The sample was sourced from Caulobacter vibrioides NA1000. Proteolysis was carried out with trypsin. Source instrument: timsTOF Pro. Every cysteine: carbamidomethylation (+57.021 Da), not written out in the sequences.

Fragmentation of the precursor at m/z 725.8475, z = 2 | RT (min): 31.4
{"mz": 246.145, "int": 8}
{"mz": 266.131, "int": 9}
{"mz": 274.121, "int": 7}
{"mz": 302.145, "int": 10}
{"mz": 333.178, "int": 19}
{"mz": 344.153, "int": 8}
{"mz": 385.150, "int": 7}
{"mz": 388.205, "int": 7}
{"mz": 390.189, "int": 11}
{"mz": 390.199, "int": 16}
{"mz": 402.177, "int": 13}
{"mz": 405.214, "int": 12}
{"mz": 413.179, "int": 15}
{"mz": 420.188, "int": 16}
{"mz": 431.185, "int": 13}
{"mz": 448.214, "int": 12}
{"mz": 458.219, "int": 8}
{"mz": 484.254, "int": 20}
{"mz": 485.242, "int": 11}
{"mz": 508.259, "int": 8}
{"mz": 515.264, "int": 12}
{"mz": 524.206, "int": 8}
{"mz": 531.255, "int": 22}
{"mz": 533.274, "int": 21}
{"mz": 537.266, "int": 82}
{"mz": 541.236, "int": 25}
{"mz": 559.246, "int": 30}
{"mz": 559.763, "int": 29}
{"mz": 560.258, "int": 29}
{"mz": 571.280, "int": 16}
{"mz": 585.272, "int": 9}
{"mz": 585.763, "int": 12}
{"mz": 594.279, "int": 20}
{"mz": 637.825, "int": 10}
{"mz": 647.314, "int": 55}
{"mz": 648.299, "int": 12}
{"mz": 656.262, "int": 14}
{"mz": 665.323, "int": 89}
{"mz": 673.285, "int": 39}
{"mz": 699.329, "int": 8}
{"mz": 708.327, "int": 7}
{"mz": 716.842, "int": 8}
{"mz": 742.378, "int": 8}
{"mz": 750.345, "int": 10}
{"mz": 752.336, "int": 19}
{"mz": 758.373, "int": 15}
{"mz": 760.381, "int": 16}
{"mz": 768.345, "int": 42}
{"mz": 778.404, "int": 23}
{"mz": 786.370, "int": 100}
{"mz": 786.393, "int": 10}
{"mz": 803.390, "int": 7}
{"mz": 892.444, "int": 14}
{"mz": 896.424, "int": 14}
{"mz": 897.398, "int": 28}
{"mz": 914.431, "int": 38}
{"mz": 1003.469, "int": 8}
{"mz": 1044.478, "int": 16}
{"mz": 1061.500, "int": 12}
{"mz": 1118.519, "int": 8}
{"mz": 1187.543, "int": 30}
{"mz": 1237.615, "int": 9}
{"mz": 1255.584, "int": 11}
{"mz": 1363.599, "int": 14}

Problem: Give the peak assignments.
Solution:
ion	m/z
y2	246.145
y3	333.178
y4	390.199
y5	537.266
y6	665.323
y7	778.404
y8	892.444
b4	431.185
b5	559.246
b6	673.285
b7	786.370
b8	914.431
b9	1061.500
b10	1118.519
y6-H2O	647.314
y6-NH3	648.299
y9-NH3	1003.469
b4-H2O	413.179
b5-H2O	541.236
b6-NH3	656.262
b8-H2O	896.424
b8-NH3	897.398
b9-NH3	1044.478
b11-H2O	1187.543
a5	531.255
a7	758.373
p-H2O^2+	716.842
int QSQ	344.153
int FGSL	405.214
int QFGS	420.188
int QQNI	484.254

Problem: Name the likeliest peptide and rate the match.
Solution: {"SQSQQNIQFGSLN": "99%"}

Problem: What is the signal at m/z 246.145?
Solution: The peak at m/z 246.145 comes from y2, that is, the last 2 residues (LN), charge 1+.